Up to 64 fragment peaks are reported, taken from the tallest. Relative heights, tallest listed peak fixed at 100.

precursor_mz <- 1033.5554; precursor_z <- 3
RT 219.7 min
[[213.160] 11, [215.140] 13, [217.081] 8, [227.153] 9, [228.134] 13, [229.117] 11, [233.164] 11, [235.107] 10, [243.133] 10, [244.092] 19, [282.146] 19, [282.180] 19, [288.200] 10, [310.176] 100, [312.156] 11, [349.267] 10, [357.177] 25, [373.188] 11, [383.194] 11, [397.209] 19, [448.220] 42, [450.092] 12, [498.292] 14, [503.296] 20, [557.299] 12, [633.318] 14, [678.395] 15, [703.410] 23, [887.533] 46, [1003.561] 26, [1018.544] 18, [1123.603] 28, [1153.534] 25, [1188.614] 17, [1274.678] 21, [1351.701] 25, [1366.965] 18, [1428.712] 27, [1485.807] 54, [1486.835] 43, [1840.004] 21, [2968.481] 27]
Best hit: [-17.0265]-QVVSSLSPIYSDQLIIEQLDLASLQSIR
Match probability: 90%
PTMs: cyclisation to pyroglutamate on the N-terminus; Formula: C138H228N34O46; Precursor mass error: -3.3 ppm; Intensity explained: 29%; Species: Schistosoma mansoni; Precursor neutral mass: 3097.644 Da
Identified fragments:
b3	310.176
y8	887.533
internal DQL	357.177
y6	703.410
y4	503.296
a3	282.180
b4	397.209
y2	288.200

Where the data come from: The sample is from Schistosoma mansoni. Experimental condition: material: male head; time: adult, 45 days after mouse infection; sex: male. Proteins were cut into peptides with trypsin.